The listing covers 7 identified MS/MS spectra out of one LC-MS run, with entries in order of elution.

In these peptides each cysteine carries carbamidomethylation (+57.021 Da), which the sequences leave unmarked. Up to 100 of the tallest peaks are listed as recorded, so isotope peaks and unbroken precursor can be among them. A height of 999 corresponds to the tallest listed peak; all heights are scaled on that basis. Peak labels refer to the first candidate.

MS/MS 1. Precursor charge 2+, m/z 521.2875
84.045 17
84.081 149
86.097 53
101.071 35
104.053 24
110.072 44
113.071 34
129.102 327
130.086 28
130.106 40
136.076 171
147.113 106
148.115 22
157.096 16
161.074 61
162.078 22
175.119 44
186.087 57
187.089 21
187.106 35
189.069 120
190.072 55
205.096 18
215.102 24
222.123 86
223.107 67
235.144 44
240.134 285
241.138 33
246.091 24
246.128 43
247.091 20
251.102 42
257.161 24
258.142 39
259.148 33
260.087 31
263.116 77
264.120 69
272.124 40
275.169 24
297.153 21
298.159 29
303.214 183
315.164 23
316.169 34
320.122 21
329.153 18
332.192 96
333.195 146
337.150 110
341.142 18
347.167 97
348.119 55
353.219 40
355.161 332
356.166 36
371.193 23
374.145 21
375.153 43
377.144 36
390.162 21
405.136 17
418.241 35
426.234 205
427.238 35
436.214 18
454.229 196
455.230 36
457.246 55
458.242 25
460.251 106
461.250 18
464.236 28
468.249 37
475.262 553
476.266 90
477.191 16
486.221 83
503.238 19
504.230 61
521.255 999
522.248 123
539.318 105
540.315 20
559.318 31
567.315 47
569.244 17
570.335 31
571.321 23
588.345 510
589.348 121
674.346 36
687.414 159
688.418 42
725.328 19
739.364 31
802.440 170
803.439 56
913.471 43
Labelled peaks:
475.262	y4
588.345	y5
355.161	b3
129.102	y1-H2O
240.134	b2
426.234	a4
454.229	b4
303.214	y2
802.440	y7
687.414	y6
84.081	imm. K-NH3
589.348	y5 iso1
337.150	b3-H2O
147.113	y1
539.318	a5
476.266	y4 iso1
222.123	b2-H2O
223.107	b2-NH3
803.439	y7 iso1
86.097	imm. L/I
567.315	b5
688.418	y6 iso1
130.106	y1-H2O iso1
356.166	b3 iso1
455.230	b4 iso1
427.238	a4 iso1
187.106	int DV-CO
418.241	y3
101.071	imm. Q
241.138	b2 iso1
570.335	y5-H2O
739.364	b7
130.086	y1-NH3
215.102	int DV
571.321	y5-NH3
148.115	y1 iso1
436.214	b4-H2O
84.045	a1
Candidate: (pyro)-QKDVLGDRK (prob. 99%)
Taxon: Mus musculus

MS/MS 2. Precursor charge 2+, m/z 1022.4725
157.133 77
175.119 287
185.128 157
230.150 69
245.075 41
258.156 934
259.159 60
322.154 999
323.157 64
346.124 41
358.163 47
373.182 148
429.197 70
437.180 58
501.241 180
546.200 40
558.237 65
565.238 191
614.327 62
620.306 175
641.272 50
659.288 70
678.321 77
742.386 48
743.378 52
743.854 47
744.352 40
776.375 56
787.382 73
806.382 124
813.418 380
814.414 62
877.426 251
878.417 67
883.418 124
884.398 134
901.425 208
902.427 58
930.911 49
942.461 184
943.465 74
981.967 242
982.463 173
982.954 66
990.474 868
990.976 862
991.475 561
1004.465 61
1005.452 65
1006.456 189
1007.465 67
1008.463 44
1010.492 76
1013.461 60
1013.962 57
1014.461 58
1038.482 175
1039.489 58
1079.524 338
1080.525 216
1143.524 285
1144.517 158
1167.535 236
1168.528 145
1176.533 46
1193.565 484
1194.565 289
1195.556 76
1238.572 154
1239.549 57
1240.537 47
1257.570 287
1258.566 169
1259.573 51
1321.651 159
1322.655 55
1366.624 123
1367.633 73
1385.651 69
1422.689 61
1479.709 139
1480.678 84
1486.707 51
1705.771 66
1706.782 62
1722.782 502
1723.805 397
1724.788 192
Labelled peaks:
322.154	y2
258.156	y2-CH4SO
990.474	prec-CH4SO 2+
990.976	prec-CH4SO 2+ iso1
991.475	prec-CH4SO 2+ iso2
1722.782	b15
1193.565	y10-CH4SO
813.418	y7-CH4SO
1079.524	y9-CH4SO
1194.565	y10-CH4SO iso1
175.119	y1
1257.570	y10
1143.524	y9
877.426	y7
1167.535	b10
1080.525	y9-CH4SO iso1
901.425	b8
565.238	y4
1006.456	y8
942.461	y8-CH4SO
501.241	y4-CH4SO
1038.482	b9
1258.566	y10 iso1
1321.651	y11-CH4SO
185.128	b2
1238.572	b11
373.182	y3-CH4SO
1168.528	b10 iso1
1479.709	b13
884.398	b8-NH3
883.418	b8-H2O
806.382	y6
1366.624	b12
157.133	a2
678.321	y5
1010.492	a9
943.465	y8-CH4SO iso1
787.382	b7
1367.633	b12 iso1
659.288	b6
429.197	b4
1385.651	y11
230.150	int TK
1007.465	y8 iso1
1705.771	b15-NH3
558.237	b5
323.157	y2 iso1
1706.782	b15-NH3 iso1
614.327	y5-CH4SO
1013.461	prec-H2O 2+
259.159	y2-CH4SO iso1
902.427	b8 iso1
1039.489	b9 iso1
437.180	y3
1014.461	prec-H2O 2+ iso2
1239.549	y10-H2O
1013.962	prec-H2O 2+ iso1
1322.655	y11-CH4SO iso1
1259.573	y10 iso2
1486.707	y12
641.272	b6-H2O
742.386	y6-CH4SO
1240.537	y10-NH3
358.163	int LED
743.854	y12 2+
1008.463	y8 iso2
245.075	int ED
346.124	int DET
744.352	y12 2+ iso1
Candidate: ALEDETKNHEAQIQDM(ox)R (prob. 99%)
Taxon: Mus musculus

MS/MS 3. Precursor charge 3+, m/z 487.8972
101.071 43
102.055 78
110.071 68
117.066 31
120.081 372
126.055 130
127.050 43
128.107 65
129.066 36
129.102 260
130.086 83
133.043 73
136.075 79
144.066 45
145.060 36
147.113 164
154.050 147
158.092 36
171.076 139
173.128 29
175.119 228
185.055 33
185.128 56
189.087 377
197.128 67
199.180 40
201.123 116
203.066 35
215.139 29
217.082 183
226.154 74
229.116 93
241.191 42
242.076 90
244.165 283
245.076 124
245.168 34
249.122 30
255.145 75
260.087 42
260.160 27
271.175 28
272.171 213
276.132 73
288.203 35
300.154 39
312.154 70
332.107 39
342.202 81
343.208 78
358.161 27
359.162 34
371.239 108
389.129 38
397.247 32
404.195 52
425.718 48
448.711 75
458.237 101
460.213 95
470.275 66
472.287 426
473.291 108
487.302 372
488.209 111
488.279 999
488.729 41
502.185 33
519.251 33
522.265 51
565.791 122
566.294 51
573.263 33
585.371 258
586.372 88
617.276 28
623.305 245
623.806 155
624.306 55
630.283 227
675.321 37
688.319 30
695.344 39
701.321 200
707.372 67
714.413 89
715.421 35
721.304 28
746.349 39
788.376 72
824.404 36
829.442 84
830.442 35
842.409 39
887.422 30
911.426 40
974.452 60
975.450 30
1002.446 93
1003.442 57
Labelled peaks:
189.087	a2
244.165	y2
129.102	y1-H2O
623.305	y10 2+
217.082	b2
147.113	y1
623.806	y10 2+ iso1
565.791	y9 2+
458.237	int DSVR
130.086	y1-NH3
343.208	int SVR
102.055	imm. E
226.154	y2-H2O
133.043	imm. C(cam)
788.376	y6
624.306	y10 2+ iso2
404.195	y3
566.294	y9 2+ iso1
332.107	b3
245.168	y2 iso1
Candidate: SEDSVRPWTCPK (prob. 99%)
Taxon: Mus musculus

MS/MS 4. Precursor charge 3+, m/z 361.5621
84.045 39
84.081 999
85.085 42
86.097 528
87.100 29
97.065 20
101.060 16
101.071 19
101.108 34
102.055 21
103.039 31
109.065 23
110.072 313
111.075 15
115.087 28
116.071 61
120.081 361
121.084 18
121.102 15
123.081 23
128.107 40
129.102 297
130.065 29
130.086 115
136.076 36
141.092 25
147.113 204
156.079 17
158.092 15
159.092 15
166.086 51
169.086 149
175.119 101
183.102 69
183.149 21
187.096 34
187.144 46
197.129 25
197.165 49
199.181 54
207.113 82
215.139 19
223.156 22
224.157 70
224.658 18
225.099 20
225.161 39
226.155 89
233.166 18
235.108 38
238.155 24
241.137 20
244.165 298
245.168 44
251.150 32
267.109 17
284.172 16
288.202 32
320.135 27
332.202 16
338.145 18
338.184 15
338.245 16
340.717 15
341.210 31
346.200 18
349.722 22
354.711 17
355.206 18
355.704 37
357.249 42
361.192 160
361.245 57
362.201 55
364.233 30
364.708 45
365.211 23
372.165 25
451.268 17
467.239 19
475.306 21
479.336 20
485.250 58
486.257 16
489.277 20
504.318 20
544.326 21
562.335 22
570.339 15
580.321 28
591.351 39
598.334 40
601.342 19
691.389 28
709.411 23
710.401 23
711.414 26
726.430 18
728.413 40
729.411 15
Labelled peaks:
84.081	imm. K-NH3
86.097	imm. L/I
120.081	imm. F
110.072	imm. H
244.165	y2
129.102	y1-H2O
147.113	y1
130.086	y1-NH3
226.155	y2-H2O
485.250	int LHSF
364.708	y6 2+
245.168	y2 iso1
85.085	imm. K-NH3 iso1
357.249	y3
728.413	y6
591.351	y5
355.704	y6-H2O 2+
101.108	a1
364.233	int LLH
87.100	imm. L/I iso1
372.165	int HSF
238.155	b4-NH3 2+
365.211	y6 2+ iso1
710.401	y6-H2O
562.335	b5-NH3
475.306	b4-NH3
504.318	y4
355.206	b6-NH3 2+
121.084	imm. F iso1
726.430	b6
354.711	b6-H2O 2+
451.268	int LLHS
486.257	int LHSF iso1
338.245	b3-NH3
111.075	imm. H iso1
338.184	int LHS
729.411	y6 iso1
Candidate: KLLHSFLPK (prob. 99%)

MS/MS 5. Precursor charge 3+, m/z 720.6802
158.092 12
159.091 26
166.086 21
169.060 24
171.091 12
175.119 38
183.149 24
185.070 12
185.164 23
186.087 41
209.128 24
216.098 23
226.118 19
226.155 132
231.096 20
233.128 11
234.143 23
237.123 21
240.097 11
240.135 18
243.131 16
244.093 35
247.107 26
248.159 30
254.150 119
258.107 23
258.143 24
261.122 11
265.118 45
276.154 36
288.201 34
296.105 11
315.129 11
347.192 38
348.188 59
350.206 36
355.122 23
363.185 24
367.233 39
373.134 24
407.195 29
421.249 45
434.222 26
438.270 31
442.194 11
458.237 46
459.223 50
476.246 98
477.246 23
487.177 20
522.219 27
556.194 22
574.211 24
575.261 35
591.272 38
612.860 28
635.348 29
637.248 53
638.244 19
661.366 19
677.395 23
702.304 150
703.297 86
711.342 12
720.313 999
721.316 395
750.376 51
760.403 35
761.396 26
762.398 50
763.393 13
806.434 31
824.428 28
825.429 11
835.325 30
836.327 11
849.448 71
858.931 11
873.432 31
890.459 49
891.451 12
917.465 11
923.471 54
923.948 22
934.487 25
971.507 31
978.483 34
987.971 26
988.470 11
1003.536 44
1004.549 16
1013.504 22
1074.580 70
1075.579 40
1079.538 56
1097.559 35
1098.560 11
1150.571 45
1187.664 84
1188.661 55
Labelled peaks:
923.471	y15 2+
186.087	b2
347.192	y3
591.272	y5
276.154	y2
987.971	y16 2+
169.060	b2-NH3
258.143	y2-H2O
556.194	b5-NH3
158.092	a2
315.129	b3
988.470	y16 2+ iso1
858.931	y14 2+
Candidate: ANEEELKRLDEELEDAEK (prob. 90%)
Taxon: Mus musculus

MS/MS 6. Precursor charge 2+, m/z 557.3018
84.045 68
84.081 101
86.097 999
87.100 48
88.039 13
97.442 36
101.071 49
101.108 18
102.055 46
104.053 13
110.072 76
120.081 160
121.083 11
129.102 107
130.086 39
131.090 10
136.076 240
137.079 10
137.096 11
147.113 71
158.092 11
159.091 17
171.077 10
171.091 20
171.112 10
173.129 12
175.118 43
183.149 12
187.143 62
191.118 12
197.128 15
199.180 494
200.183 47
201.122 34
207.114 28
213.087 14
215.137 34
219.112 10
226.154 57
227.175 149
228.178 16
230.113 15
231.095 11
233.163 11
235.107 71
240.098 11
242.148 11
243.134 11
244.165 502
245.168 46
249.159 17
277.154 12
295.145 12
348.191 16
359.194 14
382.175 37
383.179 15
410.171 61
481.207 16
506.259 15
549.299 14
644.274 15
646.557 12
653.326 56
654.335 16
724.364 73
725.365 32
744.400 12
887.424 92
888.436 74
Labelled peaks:
86.097	imm. L/I
244.165	y2
199.180	a2
136.076	imm. Y
120.081	imm. F
227.175	b2
129.102	y1-H2O
84.081	imm. K-NH3
887.424	y7
724.364	y6
235.107	int YA
147.113	y1
410.171	int FFD
226.154	y2-H2O
653.326	y5
87.100	imm. L/I iso1
200.183	a2 iso1
245.168	y2 iso1
130.086	y1-NH3
382.175	int YAF
725.365	y6 iso1
207.114	int YA-CO
101.108	imm. K
249.159	int LY-CO
228.178	b2 iso1
348.191	int LYA
481.207	int AFFD
654.335	y5 iso1
506.259	y4
383.179	int YAF iso1
213.087	int DP
359.194	y3
88.039	imm. D
191.118	int AF-CO
277.154	int LY
295.145	int FF
121.083	imm. F iso1
219.112	int AF
131.090	y1-NH3 iso1
137.079	imm. Y iso1
Candidate: LLYAFFDPK (prob. 99%)
Taxon: Mus musculus

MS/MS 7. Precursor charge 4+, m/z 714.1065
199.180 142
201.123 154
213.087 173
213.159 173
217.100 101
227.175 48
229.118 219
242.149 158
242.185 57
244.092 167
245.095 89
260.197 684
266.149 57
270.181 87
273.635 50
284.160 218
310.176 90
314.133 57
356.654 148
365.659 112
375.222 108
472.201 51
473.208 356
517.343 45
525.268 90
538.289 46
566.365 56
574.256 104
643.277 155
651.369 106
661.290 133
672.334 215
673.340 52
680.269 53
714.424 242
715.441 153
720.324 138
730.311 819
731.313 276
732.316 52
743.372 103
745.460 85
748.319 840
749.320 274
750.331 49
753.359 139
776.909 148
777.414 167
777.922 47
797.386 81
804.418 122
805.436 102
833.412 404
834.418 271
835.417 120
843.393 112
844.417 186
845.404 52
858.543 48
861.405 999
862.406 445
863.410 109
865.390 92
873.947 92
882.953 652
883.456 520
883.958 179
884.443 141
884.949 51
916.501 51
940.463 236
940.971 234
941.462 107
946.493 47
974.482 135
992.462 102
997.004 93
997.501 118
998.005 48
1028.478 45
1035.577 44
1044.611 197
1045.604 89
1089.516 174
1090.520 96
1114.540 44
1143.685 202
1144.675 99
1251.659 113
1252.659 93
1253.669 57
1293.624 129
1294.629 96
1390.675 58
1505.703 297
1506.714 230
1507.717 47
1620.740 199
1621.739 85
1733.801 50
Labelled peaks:
861.405	b9
748.319	b8
730.311	b8-H2O
260.197	y2
882.953	y15 2+
883.456	y15 2+ iso1
862.406	b9 iso1
833.412	a9
473.208	b5
731.313	b8-H2O iso1
749.320	b8 iso1
834.418	a9 iso1
940.463	y16 2+
940.971	y16 2+ iso1
229.118	int ID
883.958	y15 2+ iso2
1089.516	b11
213.087	int DP
777.414	y13 2+ iso1
643.277	b7-H2O
201.123	int SL
776.909	y13 2+
199.180	int LI-CO
720.324	a8
974.482	b10
661.290	b7
835.417	a9 iso2
997.501	y17 2+ iso1
1251.659	y10
365.659	b8-H2O 2+
843.393	b9-H2O
863.410	b9 iso2
375.222	y3
651.369	y5
574.256	b6
1090.520	b11 iso1
997.004	y17 2+
1252.659	y10 iso1
873.947	y15-H2O 2+
1253.669	y10 iso2
242.185	y2-H2O
314.133	int PDT
732.316	b8-H2O iso2
845.404	b17 2+
227.175	int LI
998.005	y17 2+ iso2
777.922	y13 2+ iso2
946.493	a10
538.289	y4
1035.577	y8
Candidate: RGSGDTSSLIDPDTSLSELRDIYDLK (prob. 99%)
Taxon: Mus musculus

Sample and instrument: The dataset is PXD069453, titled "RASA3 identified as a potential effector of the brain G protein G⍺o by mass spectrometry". Taxon: Mus musculus. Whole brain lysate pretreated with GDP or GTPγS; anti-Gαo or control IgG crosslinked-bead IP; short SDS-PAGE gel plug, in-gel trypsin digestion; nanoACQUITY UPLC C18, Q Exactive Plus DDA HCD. Digestion enzyme: trypsin. The instrument was Q Exactive Plus.